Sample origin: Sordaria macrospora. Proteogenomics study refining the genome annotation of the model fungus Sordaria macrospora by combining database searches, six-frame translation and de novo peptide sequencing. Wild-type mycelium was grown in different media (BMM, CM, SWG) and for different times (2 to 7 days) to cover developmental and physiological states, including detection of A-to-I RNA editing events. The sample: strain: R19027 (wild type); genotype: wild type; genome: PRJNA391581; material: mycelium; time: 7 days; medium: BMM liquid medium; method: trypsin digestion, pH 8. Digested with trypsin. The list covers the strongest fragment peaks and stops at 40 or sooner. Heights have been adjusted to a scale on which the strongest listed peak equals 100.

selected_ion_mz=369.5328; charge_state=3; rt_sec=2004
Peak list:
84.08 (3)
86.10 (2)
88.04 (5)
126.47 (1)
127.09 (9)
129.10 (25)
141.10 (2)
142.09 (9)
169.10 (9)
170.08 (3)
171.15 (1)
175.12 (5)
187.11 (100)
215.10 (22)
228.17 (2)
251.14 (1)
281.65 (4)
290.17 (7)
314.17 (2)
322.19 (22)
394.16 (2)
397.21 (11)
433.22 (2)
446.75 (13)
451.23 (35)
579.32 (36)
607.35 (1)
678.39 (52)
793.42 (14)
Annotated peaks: 84.08 = immonium K-NH3 | 88.04 = a1 | 175.12 = y1 | 187.11 = a2 | 215.10 = b2 | 228.17 = internal VK | 281.65 = y4-NH3++ | 290.17 = y4++ | 314.17 = b3 | 322.19 = y2 | 397.21 = y6++ | 433.22 = y3-H2O | 446.75 = y7++ | 451.23 = y3 | 579.32 = y4 | 678.39 = y5 | 793.42 = y6
Peptide: DVVDVKEFR, almost certain
Chemical formula: C49H79N13O16
Calculated monoisotopic mass: 1105.5768 Da
Error: -0.2 ppm
Explained intensity: 84%
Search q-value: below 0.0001
Source protein: DUF952 domain protein (SMACR_06556, A0A8S9A011)
Residues: 101-109
Measured neutral mass: 1105.577 Da
Order taken from the database: D1-V2